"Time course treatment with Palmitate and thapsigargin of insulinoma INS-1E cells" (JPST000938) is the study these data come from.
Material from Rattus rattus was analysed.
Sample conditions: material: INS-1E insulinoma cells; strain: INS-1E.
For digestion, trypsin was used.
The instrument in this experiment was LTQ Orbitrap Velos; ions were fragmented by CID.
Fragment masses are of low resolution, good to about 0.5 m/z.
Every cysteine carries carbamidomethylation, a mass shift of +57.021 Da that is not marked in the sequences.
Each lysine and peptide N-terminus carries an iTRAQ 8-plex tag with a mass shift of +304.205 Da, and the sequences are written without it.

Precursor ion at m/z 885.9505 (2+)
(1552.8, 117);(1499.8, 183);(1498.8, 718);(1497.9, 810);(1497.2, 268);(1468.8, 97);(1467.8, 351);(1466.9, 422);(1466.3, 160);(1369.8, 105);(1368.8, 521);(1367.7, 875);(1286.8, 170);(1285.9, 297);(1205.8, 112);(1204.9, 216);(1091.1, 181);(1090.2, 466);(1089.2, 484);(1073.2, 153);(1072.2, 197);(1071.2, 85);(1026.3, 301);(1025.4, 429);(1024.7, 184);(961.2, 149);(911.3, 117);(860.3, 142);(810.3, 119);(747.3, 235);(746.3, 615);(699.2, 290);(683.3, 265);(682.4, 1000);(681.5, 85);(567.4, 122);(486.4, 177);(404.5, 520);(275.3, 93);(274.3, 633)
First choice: VYDQTNPYPDVR, probability 99%
Chemical formula: C72[13C]7H119N20[15N]O25
Precursor mass error: -1.5 ppm
Intensity explained: 61%
Bonds covered: 8 of 11
Matched peaks: 274.3: y2+, 486.4: y4+, 746.3: y6+, 860.3: y7+, 1204.9: y10+, 1367.7: y11+, 404.5: b1+, 567.4: b2+, 682.4: b3+, 810.3: b4+, 911.3: b5+, 1285.9: b8+, 1497.9: b10+, 683.3: b3+ M+1, 747.3: y6+ M+1, 1205.8: y10+ M+1, 1286.8: b8+ M+1, 1368.8: y11+ M+1, 1498.8: b10+ M+1